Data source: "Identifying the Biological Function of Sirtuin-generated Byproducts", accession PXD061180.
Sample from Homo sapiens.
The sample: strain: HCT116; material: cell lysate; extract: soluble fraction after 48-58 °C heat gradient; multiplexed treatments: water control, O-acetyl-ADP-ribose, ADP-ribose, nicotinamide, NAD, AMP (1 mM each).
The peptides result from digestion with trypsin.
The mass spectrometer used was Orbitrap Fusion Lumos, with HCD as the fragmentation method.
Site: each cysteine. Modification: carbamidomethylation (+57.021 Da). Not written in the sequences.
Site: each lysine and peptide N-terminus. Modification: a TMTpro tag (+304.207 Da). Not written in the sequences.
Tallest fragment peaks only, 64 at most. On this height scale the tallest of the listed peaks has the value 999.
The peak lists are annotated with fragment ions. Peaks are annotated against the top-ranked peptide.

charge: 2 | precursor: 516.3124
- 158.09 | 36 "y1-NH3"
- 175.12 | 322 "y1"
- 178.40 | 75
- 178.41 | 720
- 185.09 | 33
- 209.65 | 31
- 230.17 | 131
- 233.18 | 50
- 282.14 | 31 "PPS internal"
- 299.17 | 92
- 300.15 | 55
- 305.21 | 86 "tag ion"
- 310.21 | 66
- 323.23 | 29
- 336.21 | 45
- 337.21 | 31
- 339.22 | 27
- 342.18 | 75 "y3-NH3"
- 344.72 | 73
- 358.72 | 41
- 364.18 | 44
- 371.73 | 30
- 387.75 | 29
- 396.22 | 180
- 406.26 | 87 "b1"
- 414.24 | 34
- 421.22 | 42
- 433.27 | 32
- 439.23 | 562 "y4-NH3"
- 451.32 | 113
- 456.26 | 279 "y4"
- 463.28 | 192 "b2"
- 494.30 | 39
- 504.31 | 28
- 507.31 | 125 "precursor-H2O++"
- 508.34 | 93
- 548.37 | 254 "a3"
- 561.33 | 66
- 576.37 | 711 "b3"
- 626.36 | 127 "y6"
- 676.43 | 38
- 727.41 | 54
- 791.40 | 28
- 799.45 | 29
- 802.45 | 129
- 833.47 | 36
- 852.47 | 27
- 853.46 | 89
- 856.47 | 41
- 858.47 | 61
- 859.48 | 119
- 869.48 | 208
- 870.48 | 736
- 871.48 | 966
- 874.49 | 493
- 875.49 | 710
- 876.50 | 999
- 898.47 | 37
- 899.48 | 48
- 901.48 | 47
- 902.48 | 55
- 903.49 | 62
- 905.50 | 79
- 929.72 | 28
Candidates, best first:
1. TGLPPSR | leaning, 70%
2. anything else | doubtful, 30%